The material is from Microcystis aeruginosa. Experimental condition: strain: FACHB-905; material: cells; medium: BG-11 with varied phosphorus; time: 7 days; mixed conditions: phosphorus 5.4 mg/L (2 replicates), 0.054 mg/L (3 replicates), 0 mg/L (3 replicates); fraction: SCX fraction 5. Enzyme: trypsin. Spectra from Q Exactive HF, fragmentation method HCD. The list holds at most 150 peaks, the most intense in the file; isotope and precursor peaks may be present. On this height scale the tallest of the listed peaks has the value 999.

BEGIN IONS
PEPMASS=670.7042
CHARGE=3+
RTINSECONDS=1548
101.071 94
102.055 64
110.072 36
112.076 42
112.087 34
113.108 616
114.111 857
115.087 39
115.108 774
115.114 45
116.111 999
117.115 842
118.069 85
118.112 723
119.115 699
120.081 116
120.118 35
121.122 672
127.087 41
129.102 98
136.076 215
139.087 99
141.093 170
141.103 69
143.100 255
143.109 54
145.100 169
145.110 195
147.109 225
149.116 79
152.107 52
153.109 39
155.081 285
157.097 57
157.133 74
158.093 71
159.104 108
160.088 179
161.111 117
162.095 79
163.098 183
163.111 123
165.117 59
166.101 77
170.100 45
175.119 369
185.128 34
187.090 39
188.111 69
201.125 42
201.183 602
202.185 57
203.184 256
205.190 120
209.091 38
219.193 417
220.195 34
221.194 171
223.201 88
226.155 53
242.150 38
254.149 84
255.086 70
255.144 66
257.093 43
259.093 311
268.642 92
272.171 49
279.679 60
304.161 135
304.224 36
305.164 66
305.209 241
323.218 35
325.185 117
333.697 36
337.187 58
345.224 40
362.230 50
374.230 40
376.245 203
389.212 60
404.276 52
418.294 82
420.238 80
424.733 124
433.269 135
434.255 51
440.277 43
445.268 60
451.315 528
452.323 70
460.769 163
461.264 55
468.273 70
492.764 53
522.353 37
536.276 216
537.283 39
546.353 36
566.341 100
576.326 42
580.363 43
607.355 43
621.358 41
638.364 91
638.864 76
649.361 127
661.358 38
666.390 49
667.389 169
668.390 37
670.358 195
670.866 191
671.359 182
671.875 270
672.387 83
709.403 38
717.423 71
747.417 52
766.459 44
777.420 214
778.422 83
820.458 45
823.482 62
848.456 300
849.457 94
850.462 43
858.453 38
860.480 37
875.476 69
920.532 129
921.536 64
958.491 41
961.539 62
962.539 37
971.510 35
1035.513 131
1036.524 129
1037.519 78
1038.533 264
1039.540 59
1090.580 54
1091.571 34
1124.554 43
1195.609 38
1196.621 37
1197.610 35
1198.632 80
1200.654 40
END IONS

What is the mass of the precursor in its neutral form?
Neutral mass: 2009.091 Da; formula: (m/z − 1.00728) × 3.

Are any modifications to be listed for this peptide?
Yes. Modification(s): an iTRAQ 8-plex tag on the N-terminus, carbamidomethylation on C2 and an iTRAQ 8-plex tag on K13.

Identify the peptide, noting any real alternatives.
[iTRAQ8plex]-AC[Carbamidomethyl]LQAIEPGVTDK[iTRAQ8plex], probable, 90%

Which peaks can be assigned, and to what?
451.315 (y1) | 566.341 (y2) | 667.389 (y3) | 766.459 (y4) | 823.482 (y5) | 920.532 (y6) | 460.769 (y6²⁺) | 376.245 (b1) | 536.276 (b2) | 649.361 (b3) | 777.420 (b4) | 848.456 (b5) | 961.539 (b6) | 1090.580 (b7) | 820.458 (a5) | 254.149 (internal PGV) | 101.071 (immonium Q) | 102.055 (immonium E) | 305.209 (tag ion) | 113.108 (tag reporter) | 114.111 (tag reporter) | 115.108 (tag reporter) | 115.114 (tag reporter) | 116.111 (tag reporter) | 117.115 (tag reporter) | 118.112 (tag reporter) | 119.115 (tag reporter) | 120.118 (tag reporter) | 121.122 (tag reporter) | 452.323 (y1 isotope) | 537.283 (b2 isotope) | 668.390 (y3 isotope) | 778.422 (b4 isotope) | 849.457 (b5 isotope) | 850.462 (b5 2nd isotope) | 921.536 (y6 isotope) | 962.539 (b6 isotope)

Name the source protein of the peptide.
EF-hand domain-containing protein (MAE_23670, B0JH37), residues 680 to 692.